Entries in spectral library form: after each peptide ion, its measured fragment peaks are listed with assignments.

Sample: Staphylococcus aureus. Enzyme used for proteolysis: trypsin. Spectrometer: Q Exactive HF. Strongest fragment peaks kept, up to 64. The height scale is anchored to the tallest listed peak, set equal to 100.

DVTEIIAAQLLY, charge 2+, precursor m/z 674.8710
101.0715 [48](imm Q) 102.0555 [19](imm E) 104.0535 [13] 110.0717 [54] 115.0869 [16] 120.0811 [100] 129.1024 [42] 130.0863 [25]
131.4654 [14] 136.0625 [14] 136.0760 [80](imm Y) 143.1179 [17] 145.7180 [12] 147.1128 [35] 152.0569 [19] 159.0919 [16]
165.0549 [45] 174.5085 [12] 174.6669 [12] 175.1194 [24] 181.3809 [11] 182.0813 [37](y_1) 183.1498 [13] 187.0714 [16]
187.1076 [82](a_2) 199.1807 [39] 201.1237 [28] 213.0871 [25] 215.1027 [49](b_2) 227.1033 [20] 231.0973 [43] 237.1349 [18]
242.1503 [17] 243.1337 [18] 244.1657 [22] 246.9408 [13] 271.1407 [18](int. AAQ) 295.1653 [25](y_2) 298.1400 [26](b_3-18) 303.5475 [52]
316.1511 [22](b_3) 340.7012 [14] 379.1624 [12] 384.2248 [29](int. IAAQ) 427.1826 [47](b_4-18) 445.1925 [39](b_4) 452.2869 [14] 457.2658 [13](int. TEII)
558.2775 [14](b_5) 594.0418 [15] 671.3589 [31](b_6) 700.3471 [17] 742.3967 [20](b_7) 753.2109 [15] 1191.9677 [13]
ID confidence: very high

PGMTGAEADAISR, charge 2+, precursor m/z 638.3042
104.0533 [21](imm M) 110.0717 [15] 112.0874 [3](imm R-17) 113.0714 [4] 120.0810 [5] 127.0869 [20](a_2) 129.1025 [12] 130.0865 [8]
136.0759 [8] 147.1129 [14] 155.0817 [100](b_2) 156.0771 [7] 158.0927 [6](y_1-17) 159.0765 [4](int. TG) 172.1082 [7] 175.1192 [25](y_1)
181.0972 [3] 187.1445 [6] 189.0696 [3](int. GM) 201.0875 [3](int. AE) 201.1235 [5](int. IS) 202.0824 [11] 205.1009 [4](int. MT-28) 212.1028 [3](int. TGA-18)
215.1395 [3] 229.1186 [4] 230.1128 [3](int. TGA) 233.0955 [4](int. MT) 238.1184 [3] 245.1246 [8](y_2-17) 251.1028 [8] 256.1295 [6]
258.1088 [4](int. GAE) 258.1273 [6](a_3) 258.1450 [3] 260.1973 [6] 262.1513 [7](y_2) 263.1025 [4] 272.1072 [4](int. GMT-18) 279.0978 [10]
286.1223 [18](b_3) 290.1172 [5](int. GMT) 290.1454 [4] 319.1405 [5] 361.2444 [4] 362.1346 [12] 368.1925 [3] 369.1600 [5](b_4-18)
375.2358 [4](y_3) 377.2023 [4] 380.1451 [9] 446.2724 [48](y_4) 517.2412 [6] 523.3068 [12] 561.2996 [9](y_5) 632.3367 [26](y_6)
743.3695 [4](y_7-18) 761.3789 [19](y_7) 832.4166 [14](y_8) 889.4382 [46](y_9) 972.4769 [4](y_10-18) 990.4858 [36](y_10) 1121.5269 [8](y_11) 1178.5480 [22](y_12)
ID confidence: very high